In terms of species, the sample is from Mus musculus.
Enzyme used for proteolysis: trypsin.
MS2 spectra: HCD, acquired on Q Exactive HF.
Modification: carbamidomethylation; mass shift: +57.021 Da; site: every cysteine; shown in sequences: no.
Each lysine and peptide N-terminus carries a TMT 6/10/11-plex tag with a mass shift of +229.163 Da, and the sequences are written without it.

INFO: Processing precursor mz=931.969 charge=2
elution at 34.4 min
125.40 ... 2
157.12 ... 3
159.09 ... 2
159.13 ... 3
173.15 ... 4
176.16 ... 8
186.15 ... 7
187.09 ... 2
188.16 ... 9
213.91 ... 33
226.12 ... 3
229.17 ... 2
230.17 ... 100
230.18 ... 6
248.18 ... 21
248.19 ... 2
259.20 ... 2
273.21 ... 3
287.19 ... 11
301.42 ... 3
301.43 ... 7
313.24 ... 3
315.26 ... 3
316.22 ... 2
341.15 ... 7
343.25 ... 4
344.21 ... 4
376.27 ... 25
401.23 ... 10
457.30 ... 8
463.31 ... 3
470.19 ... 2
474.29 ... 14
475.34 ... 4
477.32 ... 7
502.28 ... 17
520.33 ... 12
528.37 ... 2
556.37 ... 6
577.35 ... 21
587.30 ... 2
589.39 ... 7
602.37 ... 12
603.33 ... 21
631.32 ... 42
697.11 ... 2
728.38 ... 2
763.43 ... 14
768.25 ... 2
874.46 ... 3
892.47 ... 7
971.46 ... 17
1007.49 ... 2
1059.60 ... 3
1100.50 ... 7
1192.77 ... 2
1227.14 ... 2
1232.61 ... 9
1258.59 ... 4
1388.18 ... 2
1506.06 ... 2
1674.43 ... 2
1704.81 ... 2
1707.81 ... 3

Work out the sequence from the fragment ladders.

Neutral precursor mass: 1861.923 Da, from m/z 931.969 at charge 2+.

y series, C-terminal residue first, counted from water plus a proton (19.018):
y1 376.27: +357.25 = K(+229.16)
y2 463.31: +87.04 = S
y3 520.33: +57.02 = G
y4 577.35: +57.02 = G
y5 763.43: +186.08 = W
y6 892.47: +129.04 = E
y7 1007.49: +115.02 = D
y9 1232.61: +225.12 = possibly P + Q (order not shown)
Between the last y ion and the whole peptide (MH+): 630.32 = an open gap

b series, read from the N-terminus, beginning at a proton (1.007):
b1 287.19: +286.18 = G with the terminal +229.16
b2 344.21: +57.02 = G
b3 401.23: +57.02 = G
b4 502.28: +101.05 = T
b5 631.32: +129.04 = E
b6 728.38: +97.06 = P
b8 971.46: +243.08 = possibly D + Q, or E + N (order not shown)
b9 1100.50: +129.04 = E

b 728.38 plus y 1007.49 differs from the neutral mass plus two protons by 128.07 = Q

Matched peptide: GGGTEPQDEWGGSK. Calculated mass: 1861.921 Da.

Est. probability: 0.99
Fragment ions:
immonium W 159.09
tag ion 230.17
a1 259.20
b1 287.19
a2 316.22
int PQD 341.15
b2 344.21
y1 376.27
b3 401.23
y2 463.31
int EPQD 470.19
a4 474.29
b4 502.28
y3 520.33
y4 577.35
a5 603.33
b5 631.32
b6 728.38
y5 763.43
y6-H2O 874.46
y6 892.47
b8 971.46
y7 1007.49
b9 1100.50
y9 1232.61